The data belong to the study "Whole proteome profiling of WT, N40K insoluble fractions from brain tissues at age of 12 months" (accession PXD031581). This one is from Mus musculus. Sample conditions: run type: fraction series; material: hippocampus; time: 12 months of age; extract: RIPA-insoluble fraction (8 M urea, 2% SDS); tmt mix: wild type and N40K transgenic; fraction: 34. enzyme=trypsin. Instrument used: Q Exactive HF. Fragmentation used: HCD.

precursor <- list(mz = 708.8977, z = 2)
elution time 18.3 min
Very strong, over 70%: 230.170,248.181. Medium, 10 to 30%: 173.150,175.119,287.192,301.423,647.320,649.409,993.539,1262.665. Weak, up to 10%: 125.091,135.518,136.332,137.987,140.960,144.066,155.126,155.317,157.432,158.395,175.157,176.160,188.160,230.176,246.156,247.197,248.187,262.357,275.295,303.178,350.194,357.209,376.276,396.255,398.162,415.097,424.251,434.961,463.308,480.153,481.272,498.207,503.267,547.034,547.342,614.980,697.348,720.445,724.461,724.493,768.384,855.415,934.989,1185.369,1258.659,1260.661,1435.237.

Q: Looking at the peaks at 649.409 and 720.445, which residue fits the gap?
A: The gap amounts to 71.036; the matching residue is alanine (A) at residue mass 71.037.

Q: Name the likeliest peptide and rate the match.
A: (tmt)-GHGSEASVSK(tmt) - high

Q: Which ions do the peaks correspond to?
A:
* 230.17 = cleaved tag
* 287.19 = b(1)
* 376.28 = y(1)
* 396.26 = a(2)
* 424.25 = b(2)
* 463.31 = y(2)
* 481.27 = b(3)
* 649.41 = y(4)
* 697.35 = b(5)
* 720.45 = y(5)
* 768.38 = b(6)
* 855.42 = b(7)
* 993.54 = y(8)

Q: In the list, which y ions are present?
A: y1, y2, y4, y5 and y8.

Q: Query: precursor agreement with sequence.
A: The mass error is +2.4 ppm, as the calculated m/z is 708.8960.

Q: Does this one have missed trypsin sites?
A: Missed cleavages: none.